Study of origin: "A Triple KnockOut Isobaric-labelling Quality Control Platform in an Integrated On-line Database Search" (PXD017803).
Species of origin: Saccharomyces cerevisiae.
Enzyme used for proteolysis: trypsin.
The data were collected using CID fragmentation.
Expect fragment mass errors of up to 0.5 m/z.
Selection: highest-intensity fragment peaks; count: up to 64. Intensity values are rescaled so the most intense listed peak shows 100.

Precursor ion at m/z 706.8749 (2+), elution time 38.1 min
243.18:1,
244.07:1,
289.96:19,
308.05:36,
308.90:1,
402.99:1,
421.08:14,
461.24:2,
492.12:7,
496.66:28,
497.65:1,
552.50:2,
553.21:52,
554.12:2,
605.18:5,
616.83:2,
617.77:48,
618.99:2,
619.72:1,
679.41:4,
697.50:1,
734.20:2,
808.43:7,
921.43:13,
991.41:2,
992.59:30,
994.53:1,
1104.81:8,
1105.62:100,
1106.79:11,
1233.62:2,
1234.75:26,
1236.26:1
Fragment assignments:
y2 308.05
y3 421.08
y4 492.12
y5 605.18
y6 734.20
b3 679.41
b4 808.43
b5 921.43
b6 992.59
b7 1105.62
b8 1234.75
y2-H2O 289.96
b7 M+1 1106.79
Possible sequences:
1. (itraq8)-NFLELAIEC(cam) (0.99)
Modified residues: an iTRAQ 8-plex tag on the N-terminus and carbamidomethylation on C9 | Theoretical neutral mass: 1411.7324 Da | Mass error: +2.0 ppm | Matched intensity: 63% | Cleavages seen: 6 of 8 | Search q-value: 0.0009 | Protein's organism: Saccharomyces cerevisiae | Residues the ladder does not order: N1-L3